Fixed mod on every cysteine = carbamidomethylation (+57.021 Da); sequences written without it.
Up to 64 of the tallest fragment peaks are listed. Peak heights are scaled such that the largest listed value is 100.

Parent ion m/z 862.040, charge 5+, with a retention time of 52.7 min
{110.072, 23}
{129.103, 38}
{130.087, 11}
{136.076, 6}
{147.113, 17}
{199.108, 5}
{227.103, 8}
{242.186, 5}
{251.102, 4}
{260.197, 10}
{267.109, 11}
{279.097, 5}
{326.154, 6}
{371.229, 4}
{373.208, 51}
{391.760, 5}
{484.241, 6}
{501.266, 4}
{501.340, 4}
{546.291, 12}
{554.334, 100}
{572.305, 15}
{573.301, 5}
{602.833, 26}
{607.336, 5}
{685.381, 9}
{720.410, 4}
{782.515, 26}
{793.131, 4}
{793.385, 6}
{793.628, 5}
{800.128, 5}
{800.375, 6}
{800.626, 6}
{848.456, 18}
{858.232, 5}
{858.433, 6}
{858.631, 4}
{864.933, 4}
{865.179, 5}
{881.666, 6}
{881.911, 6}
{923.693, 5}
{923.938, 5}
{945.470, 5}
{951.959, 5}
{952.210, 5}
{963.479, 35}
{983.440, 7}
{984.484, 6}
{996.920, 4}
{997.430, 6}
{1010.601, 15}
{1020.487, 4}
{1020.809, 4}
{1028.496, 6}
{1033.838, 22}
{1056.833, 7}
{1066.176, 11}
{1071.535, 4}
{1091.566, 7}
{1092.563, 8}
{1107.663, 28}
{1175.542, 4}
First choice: NPLVTLGGNKESFQQPEVRLCQLNYTDIKDYLAQPEK - probable, 90%
Formula: C190H301N51O61S
Theoretical neutral mass: 4305.1740 Da
Protein match: NAD-capped RNA hydrolase NUDT12 (NUDT12, Q9BQG2)
Residues: 157-193
Neutral mass: 4305.164 Da
Annotated peaks: 129.103 (y1-H2O); 130.087 (y1-NH3); 136.076 (Imm-Y); 147.113 (y1); 371.229 (internal VTLG); 373.208 (y3); 484.241 (y4-NH3); 501.266 (y4); 546.291 (y9^2); 572.305 (y5); 602.833 (y10^2); 848.456 (y7); 858.433 (p-H2O^5); 858.631 (p-NH3^5); 945.470 (y8-H2O); 963.479 (y8); 1091.566 (y9); 1092.563 (y9 isotope)

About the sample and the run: Organism: Homo sapiens. Fragment ions were generated by HCD.